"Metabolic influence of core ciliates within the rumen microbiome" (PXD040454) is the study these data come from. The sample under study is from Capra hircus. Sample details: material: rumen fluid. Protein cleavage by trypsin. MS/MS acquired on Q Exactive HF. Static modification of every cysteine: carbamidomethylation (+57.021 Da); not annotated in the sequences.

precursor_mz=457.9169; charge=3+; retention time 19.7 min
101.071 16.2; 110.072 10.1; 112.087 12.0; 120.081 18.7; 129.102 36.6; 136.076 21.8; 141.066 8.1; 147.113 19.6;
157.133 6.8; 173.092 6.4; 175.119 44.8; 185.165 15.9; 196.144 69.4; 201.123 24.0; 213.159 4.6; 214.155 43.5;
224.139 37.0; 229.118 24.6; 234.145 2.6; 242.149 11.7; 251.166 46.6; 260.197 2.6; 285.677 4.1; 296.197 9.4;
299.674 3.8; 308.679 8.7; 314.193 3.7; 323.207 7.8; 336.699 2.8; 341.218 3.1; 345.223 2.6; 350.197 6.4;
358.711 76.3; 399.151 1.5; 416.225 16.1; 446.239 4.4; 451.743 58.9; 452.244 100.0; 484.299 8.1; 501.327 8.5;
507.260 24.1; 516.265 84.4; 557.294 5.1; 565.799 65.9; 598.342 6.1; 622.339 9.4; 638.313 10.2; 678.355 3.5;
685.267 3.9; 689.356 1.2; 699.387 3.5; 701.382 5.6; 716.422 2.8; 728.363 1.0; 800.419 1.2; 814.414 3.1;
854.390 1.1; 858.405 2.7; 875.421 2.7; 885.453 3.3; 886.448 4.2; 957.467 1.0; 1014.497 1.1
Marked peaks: 175.119 -> y1 +R, 501.327 -> y4 +GLR, 251.166 -> y4++, 716.422 -> y6 +TN, 358.711 -> y6++, 416.225 -> y7++ +D, 451.743 -> y8++ +A, 516.265 -> y9++ +E, 565.799 -> y10++ +V, 622.339 -> y11++ +L, 242.149 -> b2 +QL, 341.218 -> b3 +V, 314.193 -> y2-NH3, 484.299 -> y4-NH3, 598.342 -> y5-NH3, 299.674 -> y5-NH3++, 699.387 -> y6-NH3, 350.197 -> y6-NH3++, 814.414 -> y7-NH3, 885.453 -> y8-NH3, 1014.497 -> y9-NH3, 507.260 -> y9-H2O++, 224.139 -> b2-H2O, 323.207 -> b3-H2O, 638.313 -> b6-H2O, 854.390 -> b8-NH3, 101.071 -> a1, 214.155 -> a2, 452.244 -> precursor-NH3+++, 185.165 -> int LV-CO, 201.123 -> int VE-CO, 213.159 -> int LV, 229.118 -> int VE, 112.087 -> imm R-NH3
Top candidate: QLVEADTNGLRR, probability 99%
Modifications: none
Elemental formula: C56H98N20O20
Error: +1.6 ppm
Explained intensity: 75%
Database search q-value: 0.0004
Protein: Keratin 36 (KRT36, A0A452FUX2)
Species: Capra hircus
Measured neutral mass: 1370.729 Da
Order not fixed by the main ion series: T7-N8, G9-R11